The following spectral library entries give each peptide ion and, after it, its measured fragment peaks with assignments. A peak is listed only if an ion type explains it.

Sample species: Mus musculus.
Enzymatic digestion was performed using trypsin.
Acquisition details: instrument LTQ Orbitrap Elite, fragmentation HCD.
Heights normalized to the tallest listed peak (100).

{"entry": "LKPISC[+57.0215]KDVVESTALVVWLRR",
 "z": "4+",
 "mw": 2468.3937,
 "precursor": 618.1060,
 "masses": [175.119,242.186,557.810,558.062,600.863,665.383,673.366,711.050,714.918,743.410,764.445,821.966,886.004,966.024,1000.543,1009.545],
 "heights": [4.8,10.7,6.9,9.1,4.6,10.6,17.0,3.5,9.1,100.0,6.6,8.8,6.0,4.7,4.0,16.3],
 "ion": ["y(1)","b(2)","y(19)++++","y(19)++++ 13C","y(10)++","y(11)++","y(17)+++","y(18)+++","y(12)++","y(19)+++","y(13)++","y(14)++","y(15)++","y(16)++","y(17)-H2O++","y(17)++"]}
Probability: 0.99